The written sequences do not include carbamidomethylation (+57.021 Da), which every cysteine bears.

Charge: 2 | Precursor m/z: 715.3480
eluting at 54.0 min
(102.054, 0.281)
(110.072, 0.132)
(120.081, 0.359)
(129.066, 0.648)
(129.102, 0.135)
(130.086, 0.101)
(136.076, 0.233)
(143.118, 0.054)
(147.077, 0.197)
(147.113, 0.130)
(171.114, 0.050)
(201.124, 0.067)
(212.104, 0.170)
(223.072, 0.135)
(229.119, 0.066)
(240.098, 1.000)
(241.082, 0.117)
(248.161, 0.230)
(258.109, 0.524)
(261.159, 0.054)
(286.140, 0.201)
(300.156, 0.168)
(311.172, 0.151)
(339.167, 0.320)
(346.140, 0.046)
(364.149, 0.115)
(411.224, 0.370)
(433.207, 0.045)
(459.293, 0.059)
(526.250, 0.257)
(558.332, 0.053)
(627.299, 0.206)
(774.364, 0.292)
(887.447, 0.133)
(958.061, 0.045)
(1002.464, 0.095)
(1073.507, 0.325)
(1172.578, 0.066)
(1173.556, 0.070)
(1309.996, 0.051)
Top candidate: EQVADLFTDYTK (high, 99%)
PTMs: none
Monoisotopic mass: 1428.6773 Da
Precursor error: +2.9 ppm
Share of listed intensity explained: 77%
Bond coverage: 10 of 11
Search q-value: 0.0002
Source protein: (Fe-S)-binding protein (TPE_1245, S5ZU81)
Peak assignments:
147.11,y1
248.16,y2
411.22,y3
526.25,y4
627.30,y5
774.36,y6
887.45,y7
1002.46,y8
1073.51,y9
1172.58,y10
258.11,b2
129.10,y1-H2O
130.09,y1-NH3
240.10,b2-H2O
241.08,b2-NH3
339.17,b3-H2O
102.05,a1
143.12,internal VA-CO
171.11,internal VA
201.12,internal DL-CO
229.12,internal DL
261.16,internal LF
286.14,internal VAD
300.16,internal ADL
346.14,internal FTD-H2O
364.15,internal FTD
120.08,imm F
136.08,imm Y

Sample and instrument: Experimental condition: organism: Treponema pedis; material: cell pellet. Digest: trypsin. Spectra were acquired on Q Exactive.